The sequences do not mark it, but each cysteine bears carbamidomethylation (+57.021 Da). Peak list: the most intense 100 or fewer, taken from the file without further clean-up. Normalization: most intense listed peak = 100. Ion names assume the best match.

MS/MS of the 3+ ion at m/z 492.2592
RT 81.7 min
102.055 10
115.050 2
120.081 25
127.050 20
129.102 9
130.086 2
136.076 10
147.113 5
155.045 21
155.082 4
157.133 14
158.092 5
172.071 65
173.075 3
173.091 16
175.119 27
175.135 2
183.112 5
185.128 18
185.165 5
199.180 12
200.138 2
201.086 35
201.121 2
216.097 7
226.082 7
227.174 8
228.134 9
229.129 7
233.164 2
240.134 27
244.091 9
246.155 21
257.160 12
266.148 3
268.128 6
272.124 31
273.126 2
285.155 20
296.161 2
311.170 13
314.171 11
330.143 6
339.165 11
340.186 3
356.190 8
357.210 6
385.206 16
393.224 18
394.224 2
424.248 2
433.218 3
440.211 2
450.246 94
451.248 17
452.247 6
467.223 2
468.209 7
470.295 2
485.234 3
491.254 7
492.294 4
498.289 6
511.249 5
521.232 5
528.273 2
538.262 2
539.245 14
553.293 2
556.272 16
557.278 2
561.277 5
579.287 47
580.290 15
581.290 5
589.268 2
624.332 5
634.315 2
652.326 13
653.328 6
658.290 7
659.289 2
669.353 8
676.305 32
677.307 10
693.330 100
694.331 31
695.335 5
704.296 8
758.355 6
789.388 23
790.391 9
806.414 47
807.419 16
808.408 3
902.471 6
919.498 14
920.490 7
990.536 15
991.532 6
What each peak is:
| m/z | ion |
|---|---|
| 175.119 | y(1) +R |
| 246.155 | y(2) +A |
| 393.224 | y(3) +F |
| 450.246 | y(4) +G |
| 579.287 | y(5) +E |
| 693.330 | y(6) +N |
| 806.414 | y(7) +L |
| 919.498 | y(8) +L |
| 990.536 | y(9) +A |
| 172.071 | b(2) +GN |
| 285.155 | b(3) +I |
| 356.190 | b(4) +A |
| 485.234 | b(5) +E |
| 556.272 | b(6) +A |
| 669.353 | b(7) +L |
| 158.092 | y(1)-NH3 |
| 229.129 | y(2)-NH3 |
| 433.218 | y(4)-NH3 |
| 561.277 | y(5)-H2O |
| 676.305 | y(6)-NH3 |
| 789.388 | y(7)-NH3 |
| 902.471 | y(8)-NH3 |
| 155.045 | b(2)-NH3 |
| 268.128 | b(3)-NH3 |
| 339.165 | b(4)-NH3 |
| 467.223 | b(5)-H2O |
| 468.209 | b(5)-NH3 |
| 538.262 | b(6)-H2O |
| 539.245 | b(6)-NH3 |
| 652.326 | b(7)-NH3 |
| 257.160 | a(3) |
| 528.273 | a(6) |
| 157.133 | int IA-CO |
| 173.091 | int AE-CO |
| 185.128 | int IA |
| 199.180 | int LL-CO |
| 200.138 | int NI-CO |
| 201.086 | int AE |
| 216.097 | int NE-CO |
| 226.082 | int NE-H2O |
| 227.174 | int LL |
| 228.134 | int NI |
| 244.091 | int NE |
| 272.124 | int AEA |
| 296.161 | int IAE-H2O |
| 314.171 | int IAE |
| 385.206 | int IAEA |
| 102.055 | Imm-E |
| 120.081 | Imm-F |
| 173.075 | b(2) M+1 |
| 273.126 | int AEA M+1 |
| 394.224 | y(3) M+1 |
| 451.248 | y(4) M+1 |
| 452.247 | y(4) M+2 |
| 557.278 | b(6) M+1 |
| 580.290 | y(5) M+1 |
| 581.290 | y(5) M+2 |
| 653.328 | b(7)-NH3 M+1 |
| 677.307 | y(6)-NH3 M+1 |
| 694.331 | y(6) M+1 |
| 695.335 | y(6) M+2 |
| 790.391 | y(7)-NH3 M+1 |
| 807.419 | y(7) M+1 |
| 991.532 | y(9) M+1 |
Proposed sequence: GNIAEALLNEGFAR, 0.99
Modifications: none
Chemical formula: C64H103N19O21
Share of listed intensity explained: 84%
Backbone bonds with an ion: 12 of 13
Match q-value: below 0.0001
Observed mass: 1473.756 Da

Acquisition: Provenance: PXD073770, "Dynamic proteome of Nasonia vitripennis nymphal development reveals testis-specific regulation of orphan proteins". In terms of species, the sample is from Nasonia vitripennis. The peptides result from digestion with trypsin. Spectrometer: Q Exactive HF.